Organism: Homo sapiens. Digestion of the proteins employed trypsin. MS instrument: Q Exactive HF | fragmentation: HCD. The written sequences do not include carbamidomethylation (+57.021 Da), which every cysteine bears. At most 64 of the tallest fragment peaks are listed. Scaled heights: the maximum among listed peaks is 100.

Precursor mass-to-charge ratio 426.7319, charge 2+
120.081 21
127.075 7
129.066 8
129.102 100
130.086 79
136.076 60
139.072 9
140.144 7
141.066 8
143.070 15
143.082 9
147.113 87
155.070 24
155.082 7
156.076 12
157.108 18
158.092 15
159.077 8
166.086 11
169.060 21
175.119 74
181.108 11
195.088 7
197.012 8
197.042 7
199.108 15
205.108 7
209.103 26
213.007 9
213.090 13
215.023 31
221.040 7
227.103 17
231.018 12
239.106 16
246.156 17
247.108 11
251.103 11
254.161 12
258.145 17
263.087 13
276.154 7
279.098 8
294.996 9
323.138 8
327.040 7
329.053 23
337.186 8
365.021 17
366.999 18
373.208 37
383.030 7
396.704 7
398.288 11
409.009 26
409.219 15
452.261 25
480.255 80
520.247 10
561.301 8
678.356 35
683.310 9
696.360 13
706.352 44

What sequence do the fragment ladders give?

From precursor m/z 426.7319 and charge 2+, the neutral mass comes to 851.449 Da.

y ions: C-terminus first, starting mass water plus a proton (19.018):
y1 147.113: +128.095 = K
y2 276.154: +129.041 = E
y3 373.208: +97.054 = P
y ion 696.360: +323.152 = a gap (could be H + W, in either order)
Mass difference, last y ion to MH+: 156.10 = R

Start at 1.007 (a proton) and follow the b series from the N-terminus:
b2 254.161: +253.154 = a gap (could be P + R, in either order)
b4 480.255: +226.094 = a gap (could be E + P, in either order)
b6 706.352: +226.097 = a gap (could be E + P, in either order)
Subtracting water and the last b ion from MH+: 128.09 = K

From b 254.161, y 696.360 and the neutral mass: 97.06 = P

So far the sequence reads RP<gap 226.094>PEK, with masses in place of the unread parts.

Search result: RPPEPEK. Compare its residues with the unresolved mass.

Gap 226.094 -> PE (226.095)
Calculated mass 851.450 Da; observed 851.449 Da.

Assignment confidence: very high, 99%
Labelled peaks: y1-H2O = 129.10; y1-NH3 = 130.09; y1 = 147.11; b2 = 254.16; y2-H2O = 258.15; y2 = 276.15; y3 = 373.21; a4 = 452.26; b4 = 480.26; a6 = 678.36; y6 = 696.36; b6 = 706.35